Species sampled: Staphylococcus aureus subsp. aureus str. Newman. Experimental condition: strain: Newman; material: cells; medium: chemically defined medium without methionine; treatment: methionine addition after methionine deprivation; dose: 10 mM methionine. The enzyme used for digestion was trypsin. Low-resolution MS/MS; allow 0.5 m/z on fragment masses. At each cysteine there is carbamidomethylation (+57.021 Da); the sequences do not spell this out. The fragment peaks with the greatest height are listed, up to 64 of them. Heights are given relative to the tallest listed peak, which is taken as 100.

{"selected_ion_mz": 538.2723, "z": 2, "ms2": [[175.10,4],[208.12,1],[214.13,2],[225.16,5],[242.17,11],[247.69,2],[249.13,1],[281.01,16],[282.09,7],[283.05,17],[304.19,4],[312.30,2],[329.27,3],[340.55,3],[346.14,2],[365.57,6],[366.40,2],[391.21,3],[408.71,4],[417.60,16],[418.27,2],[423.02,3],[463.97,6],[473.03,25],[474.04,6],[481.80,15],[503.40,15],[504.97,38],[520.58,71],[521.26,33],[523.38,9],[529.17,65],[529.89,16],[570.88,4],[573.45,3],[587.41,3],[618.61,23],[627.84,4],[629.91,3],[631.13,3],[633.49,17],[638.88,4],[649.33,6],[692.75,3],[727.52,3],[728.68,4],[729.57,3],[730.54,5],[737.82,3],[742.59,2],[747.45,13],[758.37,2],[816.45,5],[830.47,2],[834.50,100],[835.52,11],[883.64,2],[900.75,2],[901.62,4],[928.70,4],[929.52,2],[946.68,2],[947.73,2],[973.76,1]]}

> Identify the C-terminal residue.
That is arginine (R).

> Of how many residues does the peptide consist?
It has 9 residues.

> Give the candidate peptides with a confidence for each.
LQSEDAKER, secure

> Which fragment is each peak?
175.10 -> y1 | 225.16 -> b2-17 | 242.17 -> b2 | 304.19 -> y2 | 329.27 -> b3 | 417.60 -> y7(2+) | 473.03 -> y8-18(2+) | 481.80 -> y8(2+) | 503.40 -> y4 | 529.17 -> prec-18(2+) | 573.45 -> b5 | 747.45 -> y6 | 816.45 -> y7-18 | 834.50 -> y7 | 835.52 -> y7+i | 901.62 -> b8

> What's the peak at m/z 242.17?
For m/z 242.17, the assignment is b2: the first 2 residues (LQ), charge 1+.

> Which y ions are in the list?
y1, y2, y4, y6, y7 and y8.

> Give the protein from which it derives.
Catalase (katA, Q9L4S1), residues 436 to 444; the same sequence is also encoded elsewhere (other genes: 4).